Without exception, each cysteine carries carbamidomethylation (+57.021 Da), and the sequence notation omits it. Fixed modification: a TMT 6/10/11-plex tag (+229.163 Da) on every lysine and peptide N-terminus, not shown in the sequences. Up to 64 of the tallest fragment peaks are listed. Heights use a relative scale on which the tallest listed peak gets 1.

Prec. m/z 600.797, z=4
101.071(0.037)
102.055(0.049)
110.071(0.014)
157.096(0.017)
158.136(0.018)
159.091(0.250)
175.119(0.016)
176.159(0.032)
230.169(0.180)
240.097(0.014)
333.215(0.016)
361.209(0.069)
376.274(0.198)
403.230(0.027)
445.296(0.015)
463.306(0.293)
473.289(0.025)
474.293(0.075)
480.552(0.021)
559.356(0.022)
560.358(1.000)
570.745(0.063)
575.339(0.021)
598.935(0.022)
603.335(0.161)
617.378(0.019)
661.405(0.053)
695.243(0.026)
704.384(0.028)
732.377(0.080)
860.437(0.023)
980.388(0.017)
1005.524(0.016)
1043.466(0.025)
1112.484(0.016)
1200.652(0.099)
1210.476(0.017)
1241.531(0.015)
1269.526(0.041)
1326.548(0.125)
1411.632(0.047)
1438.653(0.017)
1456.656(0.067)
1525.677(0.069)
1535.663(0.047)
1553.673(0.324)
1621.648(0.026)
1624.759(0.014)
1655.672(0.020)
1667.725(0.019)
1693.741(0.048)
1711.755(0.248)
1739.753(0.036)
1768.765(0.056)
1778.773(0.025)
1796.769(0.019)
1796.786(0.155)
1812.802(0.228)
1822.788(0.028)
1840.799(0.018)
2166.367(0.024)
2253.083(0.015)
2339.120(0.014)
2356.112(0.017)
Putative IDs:
* MLEEQQNEGINWTPSK, carrying a potassium ion in place of a proton (+37.956 Da) at an undetermined site, good, 90%
Protein's organism: Nematostella vectensis | Measured neutral mass: 2399.159 Da
Explained peaks:
imm(Q)	101.071
imm(E)	102.055
imm(W)	159.091
cleaved tag	230.169
a1	333.215
b1	361.209
y1	376.274
y2-H2O	445.296
y2	463.306
b2	474.293
y3	560.358
a3	575.339
b3	603.335
y4	661.405
a4	704.384
b4	732.377
b5	860.437
a8	1241.531
b8	1269.526
b9	1326.548
a11	1525.677
b11-H2O	1535.663
b11	1553.673
a12	1711.755
b12	1739.753
a13	1812.802
b13-H2O	1822.788
b13	1840.799

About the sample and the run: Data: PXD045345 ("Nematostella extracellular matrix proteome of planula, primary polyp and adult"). The biological source of the sample is Nematostella vectensis. Recorded for this sample: material: decellularized mesoglea (extracellular matrix). The digesting enzyme was trypsin. Data were collected on Q Exactive.